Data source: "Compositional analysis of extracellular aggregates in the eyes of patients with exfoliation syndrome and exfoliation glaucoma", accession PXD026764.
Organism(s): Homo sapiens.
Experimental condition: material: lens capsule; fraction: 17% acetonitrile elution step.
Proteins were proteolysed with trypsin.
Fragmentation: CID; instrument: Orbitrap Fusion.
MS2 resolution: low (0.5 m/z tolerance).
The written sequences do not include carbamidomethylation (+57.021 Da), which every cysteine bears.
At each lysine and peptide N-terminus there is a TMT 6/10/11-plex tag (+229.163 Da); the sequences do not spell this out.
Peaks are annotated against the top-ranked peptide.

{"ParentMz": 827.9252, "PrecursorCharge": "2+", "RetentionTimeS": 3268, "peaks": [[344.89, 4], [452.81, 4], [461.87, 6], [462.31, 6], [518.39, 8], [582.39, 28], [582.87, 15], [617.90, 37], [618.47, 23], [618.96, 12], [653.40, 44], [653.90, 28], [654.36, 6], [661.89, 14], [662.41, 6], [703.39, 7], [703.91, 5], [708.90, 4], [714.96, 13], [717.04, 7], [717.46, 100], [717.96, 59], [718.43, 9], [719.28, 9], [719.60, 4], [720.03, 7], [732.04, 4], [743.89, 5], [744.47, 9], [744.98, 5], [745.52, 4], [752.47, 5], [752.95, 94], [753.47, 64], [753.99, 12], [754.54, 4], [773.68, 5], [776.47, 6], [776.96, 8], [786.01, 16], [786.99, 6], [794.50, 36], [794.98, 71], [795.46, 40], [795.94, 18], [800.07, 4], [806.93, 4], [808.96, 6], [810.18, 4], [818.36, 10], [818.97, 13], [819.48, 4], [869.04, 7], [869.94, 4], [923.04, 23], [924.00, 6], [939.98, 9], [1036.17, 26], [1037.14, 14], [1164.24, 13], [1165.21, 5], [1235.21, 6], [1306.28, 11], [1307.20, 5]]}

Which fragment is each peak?
b1 = 344.89 | b8^2 or y11-H2O^2 = 582.39 | b9^2 = 617.90 | b10^2 = 653.40 | b4 = 714.96 | b11^2 = 717.46 | y7 = 732.04 | b12^2 = 752.95 | b5 = 786.01 | b5 isotope = 786.99 | y8 = 869.04 | y8 isotope = 869.94 | b6 = 923.04 | b6 isotope = 924.00 | y9 = 939.98 | b7 = 1036.17 | b7 isotope = 1037.14 | b8 = 1164.24 | b9 = 1235.21 | b10 = 1306.28 | b10 isotope = 1307.20

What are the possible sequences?
DQLEAHIQAAQAM (prob. 0.99)